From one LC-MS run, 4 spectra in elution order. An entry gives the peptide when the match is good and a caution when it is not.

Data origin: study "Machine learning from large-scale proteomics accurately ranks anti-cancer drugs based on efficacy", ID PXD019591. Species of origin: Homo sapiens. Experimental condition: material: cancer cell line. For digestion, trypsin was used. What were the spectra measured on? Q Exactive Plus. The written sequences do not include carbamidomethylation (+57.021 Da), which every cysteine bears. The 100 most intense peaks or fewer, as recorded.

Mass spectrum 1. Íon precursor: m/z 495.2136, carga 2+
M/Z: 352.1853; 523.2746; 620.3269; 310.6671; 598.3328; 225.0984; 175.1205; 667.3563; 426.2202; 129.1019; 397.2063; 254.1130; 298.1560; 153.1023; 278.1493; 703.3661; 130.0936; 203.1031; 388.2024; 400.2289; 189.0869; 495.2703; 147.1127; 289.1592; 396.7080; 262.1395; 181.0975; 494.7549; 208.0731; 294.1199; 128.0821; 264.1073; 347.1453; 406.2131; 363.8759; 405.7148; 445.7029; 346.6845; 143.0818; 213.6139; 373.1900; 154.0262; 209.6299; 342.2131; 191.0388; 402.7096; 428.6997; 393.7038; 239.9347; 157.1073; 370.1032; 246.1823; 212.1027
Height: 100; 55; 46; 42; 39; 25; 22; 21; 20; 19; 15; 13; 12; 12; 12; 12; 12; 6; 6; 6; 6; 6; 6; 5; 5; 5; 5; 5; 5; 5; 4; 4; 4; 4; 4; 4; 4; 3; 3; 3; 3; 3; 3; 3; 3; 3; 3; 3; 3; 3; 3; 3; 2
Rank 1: STT[Phospho]PPHNR - 0.99
Theoretical neutral mass: 988.4128 Da; Bonds covered: 6 of 7; Cleavage: one end was not made by the enzyme
Annotation:
157.1073 y_1-H2O
175.1205 y_1
189.0869 b_2
262.1395 y_4^2
289.1592 y_2
310.6671 y_5^2
352.1853 y_6-H3PO4^2
370.1032 b_3
402.7096 y_7-H3PO4^2
426.2202 y_3
523.2746 y_4
620.3269 y_5
703.3661 y_6-H3PO4

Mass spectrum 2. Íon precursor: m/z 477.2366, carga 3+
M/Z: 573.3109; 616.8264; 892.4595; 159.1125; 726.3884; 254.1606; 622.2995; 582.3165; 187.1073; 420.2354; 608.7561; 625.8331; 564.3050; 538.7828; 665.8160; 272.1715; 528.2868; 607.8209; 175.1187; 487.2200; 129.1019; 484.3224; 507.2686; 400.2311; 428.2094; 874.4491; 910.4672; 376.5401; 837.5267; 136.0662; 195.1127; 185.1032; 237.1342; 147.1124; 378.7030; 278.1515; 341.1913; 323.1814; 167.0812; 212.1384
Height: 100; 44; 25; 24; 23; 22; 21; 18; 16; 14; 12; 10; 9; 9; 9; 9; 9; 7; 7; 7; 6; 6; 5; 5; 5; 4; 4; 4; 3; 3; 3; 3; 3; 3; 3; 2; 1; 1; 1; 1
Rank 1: VSPRPS[Phospho]PTQQPR - 0.99
Theoretical neutral mass: 1428.6875 Da; Bonds covered: 7 of 11
Annotation:
159.1125 a_2
175.1187 y_1
187.1073 b_2
254.1606 y_2-H2O
272.1715 y_2
323.1814 SPR-H2O internal
341.1913 SPR internal
400.2311 y_3
528.2868 y_4
573.3109 y_10-H3PO4^2
616.8264 y_11-H3PO4^2
622.2995 y_10^2
665.8160 y_11^2
726.3884 y_6
892.4595 y_8-H3PO4

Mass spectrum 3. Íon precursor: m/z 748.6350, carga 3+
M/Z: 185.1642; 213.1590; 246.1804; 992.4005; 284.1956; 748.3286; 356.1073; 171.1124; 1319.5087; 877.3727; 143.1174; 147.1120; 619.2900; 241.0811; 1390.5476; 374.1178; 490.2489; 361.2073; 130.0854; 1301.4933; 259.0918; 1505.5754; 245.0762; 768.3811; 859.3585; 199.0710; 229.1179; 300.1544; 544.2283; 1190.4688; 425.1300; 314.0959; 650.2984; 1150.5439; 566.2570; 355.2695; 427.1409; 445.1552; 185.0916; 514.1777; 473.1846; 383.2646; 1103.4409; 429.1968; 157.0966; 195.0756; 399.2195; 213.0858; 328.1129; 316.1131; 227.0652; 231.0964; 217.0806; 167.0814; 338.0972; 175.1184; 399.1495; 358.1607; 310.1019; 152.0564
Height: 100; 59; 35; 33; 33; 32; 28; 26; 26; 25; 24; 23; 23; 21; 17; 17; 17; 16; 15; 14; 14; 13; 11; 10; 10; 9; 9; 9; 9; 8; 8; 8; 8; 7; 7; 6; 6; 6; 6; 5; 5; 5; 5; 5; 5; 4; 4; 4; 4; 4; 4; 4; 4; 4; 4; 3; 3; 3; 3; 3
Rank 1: LVAVEEDAES[Phospho]EDEEEEDVK - 0.99
Theoretical neutral mass: 2242.8890 Da; Bonds covered: 10 of 18; Cleavage: one end was not made by the enzyme
Annotation:
130.0854 y_1-NH3
143.1174 VA-CO internal
147.1120 y_1
171.1124 VA internal
185.1642 a_2
213.1590 b_2
217.0806 ED-CO internal
227.0652 ED-H2O internal
229.1179 VE internal
231.0964 EE-CO internal
241.0811 EE-H2O internal
245.0762 ED internal
246.1804 y_2
259.0918 EE internal
284.1956 b_3
300.1544 AVE internal
316.1131 EDA internal
355.2695 a_4
356.1073 EED-H2O internal
358.1607 VEE internal
361.2073 y_3
374.1178 EED internal
383.2646 b_4
399.2195 VAVE internal
429.1968 AVEE internal
445.1552 EEDA internal
473.1846 VEED internal
490.2489 y_4
619.2900 y_5
859.3585 y_7-H2O
877.3727 y_7
992.4005 y_8
1103.4409 y_9-H2O
1190.4688 y_10-H3PO4
1319.5087 y_11-H3PO4
1390.5476 y_12-H3PO4
1505.5754 y_13-H3PO4

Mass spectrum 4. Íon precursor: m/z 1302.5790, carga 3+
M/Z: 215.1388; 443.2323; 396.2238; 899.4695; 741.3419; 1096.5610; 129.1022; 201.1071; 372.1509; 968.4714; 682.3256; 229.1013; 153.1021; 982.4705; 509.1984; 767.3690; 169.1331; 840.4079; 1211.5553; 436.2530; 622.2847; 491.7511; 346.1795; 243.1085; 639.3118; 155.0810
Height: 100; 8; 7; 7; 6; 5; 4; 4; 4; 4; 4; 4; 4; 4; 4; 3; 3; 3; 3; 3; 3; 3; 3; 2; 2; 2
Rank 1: QNEPGLQTEDVQKPPLQMDNSVFLDDDS[Phospho]NQPMPV - 0.30; or QNEPGLQTEDVQKPPLQMDNS[Phospho]VFLDDDSNQPMPV - 0.25
Localization is not certain.
Annotation for the leading candidate:
155.0810 PG internal
201.1071 PM-CO internal
215.1388 y_2
229.1013 PM internal
243.1085 b_2
346.1795 y_3
372.1509 b_3
396.2238 PGLQ internal
436.2530 PPLQ internal
443.2323 y_4
509.1984 b_5-NH3
622.2847 b_6-NH3
639.3118 b_6
682.3256 PPLQMD internal
767.3690 b_7
1211.5553 b_11